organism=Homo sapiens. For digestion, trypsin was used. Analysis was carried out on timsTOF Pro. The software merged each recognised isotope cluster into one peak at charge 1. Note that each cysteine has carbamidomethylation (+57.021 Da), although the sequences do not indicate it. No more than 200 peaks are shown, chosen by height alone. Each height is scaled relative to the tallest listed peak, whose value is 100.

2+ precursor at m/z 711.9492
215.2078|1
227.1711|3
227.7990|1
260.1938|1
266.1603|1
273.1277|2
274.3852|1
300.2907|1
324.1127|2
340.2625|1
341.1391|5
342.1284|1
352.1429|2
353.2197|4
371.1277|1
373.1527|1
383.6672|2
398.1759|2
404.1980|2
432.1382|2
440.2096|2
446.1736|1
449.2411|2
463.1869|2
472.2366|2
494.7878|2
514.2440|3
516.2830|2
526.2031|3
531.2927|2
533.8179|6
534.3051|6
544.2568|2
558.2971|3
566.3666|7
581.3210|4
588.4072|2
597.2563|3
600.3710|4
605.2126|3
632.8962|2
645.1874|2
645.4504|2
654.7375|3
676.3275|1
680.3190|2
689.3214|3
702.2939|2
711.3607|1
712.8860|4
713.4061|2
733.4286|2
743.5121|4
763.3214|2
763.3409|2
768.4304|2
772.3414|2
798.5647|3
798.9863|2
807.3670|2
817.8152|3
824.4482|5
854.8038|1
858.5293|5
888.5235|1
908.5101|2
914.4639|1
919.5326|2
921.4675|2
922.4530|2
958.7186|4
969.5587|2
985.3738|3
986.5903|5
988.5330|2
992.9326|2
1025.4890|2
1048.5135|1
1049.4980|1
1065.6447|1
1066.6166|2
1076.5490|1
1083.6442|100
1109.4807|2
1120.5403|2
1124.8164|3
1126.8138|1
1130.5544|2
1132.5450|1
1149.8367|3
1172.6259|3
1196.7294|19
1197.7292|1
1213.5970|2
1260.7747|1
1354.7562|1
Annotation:
1083.6442  y(10)
1196.7294  y(11)
533.8179  y(10)-NH3++
858.5293  y(8)
986.5903  y(9)
743.5121  y(7)
227.1711  b(2)
1066.6166  y(10)-NH3
969.5587  y(9)-NH3
1065.6447  y(10)-H2O
1197.7292  y(11) 13C
340.2625  b(3)
260.1938  y(2)
Sequence: IIIPQDVGLTILK (0.90)
Calculated monoisotopic mass: 1421.8858 Da; Taxon: Homo sapiens; Measured neutral mass: 1421.884 Da